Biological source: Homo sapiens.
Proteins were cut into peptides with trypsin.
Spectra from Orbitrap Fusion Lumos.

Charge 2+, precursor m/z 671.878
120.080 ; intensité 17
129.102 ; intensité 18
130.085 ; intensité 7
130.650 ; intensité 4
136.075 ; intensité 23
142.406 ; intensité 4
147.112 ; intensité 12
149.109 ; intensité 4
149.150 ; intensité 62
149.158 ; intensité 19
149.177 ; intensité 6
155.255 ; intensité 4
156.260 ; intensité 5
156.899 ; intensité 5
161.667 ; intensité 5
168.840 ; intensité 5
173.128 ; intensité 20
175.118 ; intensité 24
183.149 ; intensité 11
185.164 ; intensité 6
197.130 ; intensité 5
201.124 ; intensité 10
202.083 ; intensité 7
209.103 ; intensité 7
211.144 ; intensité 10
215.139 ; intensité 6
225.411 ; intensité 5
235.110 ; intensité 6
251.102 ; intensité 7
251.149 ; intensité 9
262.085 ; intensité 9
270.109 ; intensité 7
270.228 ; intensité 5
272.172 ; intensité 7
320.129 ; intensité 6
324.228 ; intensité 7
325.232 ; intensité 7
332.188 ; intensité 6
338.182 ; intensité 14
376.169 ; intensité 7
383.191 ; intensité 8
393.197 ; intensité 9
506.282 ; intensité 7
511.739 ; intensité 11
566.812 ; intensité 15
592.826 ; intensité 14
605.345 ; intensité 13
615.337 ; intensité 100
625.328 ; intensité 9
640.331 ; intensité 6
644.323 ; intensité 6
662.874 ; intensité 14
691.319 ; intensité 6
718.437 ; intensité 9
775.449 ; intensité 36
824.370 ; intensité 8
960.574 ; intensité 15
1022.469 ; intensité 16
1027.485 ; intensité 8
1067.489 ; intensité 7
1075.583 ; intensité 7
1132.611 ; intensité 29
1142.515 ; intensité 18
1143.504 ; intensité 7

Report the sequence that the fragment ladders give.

Since the precursor at m/z 671.878 has charge 2+, its neutral mass is 1341.741 Da.

The y series goes from the C-terminus, and its starting value is water plus a proton (19.018):
y1 175.118: +156.100 = R
y3 393.197: +218.079 = possibly A + M(+15.99), or M + S (order not shown)
y4 506.282: +113.085 = L/I
y5 605.345: +99.063 = V
y6 718.437: +113.092 = L/I
y7 775.449: +57.012 = G
y8 960.574: +185.125 = K(+57.02)
y9 1075.583: +115.009 = D
y10 1132.611: +57.028 = G
Subtract the last y ion from the whole peptide (MH+): 210.14 = possibly L/I + P (order not shown)

b ions in order from the N-terminus, measured from a proton (1.007):
b2 211.144: +210.137 = possibly L/I + P (order not shown)
b4 383.191: +172.047 = possibly D + G (order not shown)
b6 625.328: +242.137 = possibly E + L/I, or K + N (order not shown)

From these steps alone: <210.137>GDK(+57.02)GLVL<218.079>R. I and L are not distinguished.

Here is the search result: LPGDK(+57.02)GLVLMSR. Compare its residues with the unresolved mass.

LP accounts for the 210.137 gap (calc. 210.137).
MS accounts for the 218.079 gap (calc. 218.073).
Its calculated mass is 1341.744 Da, and the precursor gives 1341.741.

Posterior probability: 90%
Matched peaks:
y1 175.118
a2 183.149
b2 211.144
int(PGD) 270.109
y3-17 376.169
b4 383.191
y3 393.197
y4 506.282
y10(2+) 566.812
y5 605.345
y11(2+) 615.337
b6 625.328
precursor-18(2+) 662.874
y6 718.437
y7 775.449
y8 960.574
y9 1075.583
y10 1132.611